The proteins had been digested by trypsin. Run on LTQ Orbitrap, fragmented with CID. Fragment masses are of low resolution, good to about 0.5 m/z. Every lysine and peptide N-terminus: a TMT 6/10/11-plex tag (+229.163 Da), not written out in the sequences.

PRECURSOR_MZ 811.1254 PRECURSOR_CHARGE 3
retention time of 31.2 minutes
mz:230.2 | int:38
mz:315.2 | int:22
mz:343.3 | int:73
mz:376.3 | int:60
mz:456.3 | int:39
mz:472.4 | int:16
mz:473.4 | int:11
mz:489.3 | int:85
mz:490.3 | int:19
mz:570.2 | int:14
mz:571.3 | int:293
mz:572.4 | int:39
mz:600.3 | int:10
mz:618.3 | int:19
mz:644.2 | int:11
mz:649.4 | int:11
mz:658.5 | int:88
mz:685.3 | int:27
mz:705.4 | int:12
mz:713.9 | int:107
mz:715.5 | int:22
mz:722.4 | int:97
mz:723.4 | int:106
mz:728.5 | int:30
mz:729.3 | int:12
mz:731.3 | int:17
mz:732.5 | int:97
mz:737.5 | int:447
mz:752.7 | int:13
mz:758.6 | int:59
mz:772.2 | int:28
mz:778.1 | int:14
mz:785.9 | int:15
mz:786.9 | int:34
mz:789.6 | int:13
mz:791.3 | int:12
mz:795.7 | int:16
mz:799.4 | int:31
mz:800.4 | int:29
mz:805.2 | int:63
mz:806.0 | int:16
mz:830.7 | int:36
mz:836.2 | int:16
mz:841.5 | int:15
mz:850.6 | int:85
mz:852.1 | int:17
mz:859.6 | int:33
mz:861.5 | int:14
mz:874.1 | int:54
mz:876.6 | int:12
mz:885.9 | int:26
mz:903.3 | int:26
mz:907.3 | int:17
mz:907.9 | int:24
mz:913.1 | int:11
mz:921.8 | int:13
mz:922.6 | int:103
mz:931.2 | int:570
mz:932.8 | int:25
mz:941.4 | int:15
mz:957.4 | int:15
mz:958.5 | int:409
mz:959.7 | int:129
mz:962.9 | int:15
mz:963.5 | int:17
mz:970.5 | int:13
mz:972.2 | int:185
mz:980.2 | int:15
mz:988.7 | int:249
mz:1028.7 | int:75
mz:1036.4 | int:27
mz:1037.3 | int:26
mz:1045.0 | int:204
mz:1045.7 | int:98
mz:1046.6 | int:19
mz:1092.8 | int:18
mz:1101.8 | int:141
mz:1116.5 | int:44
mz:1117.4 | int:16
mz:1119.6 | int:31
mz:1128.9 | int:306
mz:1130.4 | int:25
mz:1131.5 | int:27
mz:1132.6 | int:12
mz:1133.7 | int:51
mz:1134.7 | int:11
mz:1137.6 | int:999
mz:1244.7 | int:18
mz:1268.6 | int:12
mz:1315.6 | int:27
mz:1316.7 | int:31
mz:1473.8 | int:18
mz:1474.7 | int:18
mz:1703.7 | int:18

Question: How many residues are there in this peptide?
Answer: The peptide is 15 residues long.

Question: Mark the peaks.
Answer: 376.3 y(1); 489.3 y(2); 732.5 y(4); 958.5 y(6); 658.5 y(7)(2+); 722.4 y(8)(2+); 786.9 y(9)(2+); 830.7 y(10)(2+); 874.1 y(11)(2+); 931.2 y(12)(2+); 988.7 y(13)(2+); 1045.0 y(14)(2+); 343.3 b(1); 456.3 b(2); 571.3 b(3); 685.3 b(4); 859.6 b(6); 1116.5 b(8); 737.5 b(9)(2+); 850.6 b(11)(2+); 972.2 b(13)(2+); 1028.7 b(14)(2+); 715.5 y(4)-17; 728.5 b(9)-18(2+); 315.2 a(1); 805.2 parent-18(3+); 490.3 y(2) M+1; 572.4 b(3) M+1; 959.7 y(6) M+1; 1117.4 b(8) M+1

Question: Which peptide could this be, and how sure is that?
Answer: IIDNSSEQKPENELK
Conf.: 99%
Competing matches: n/a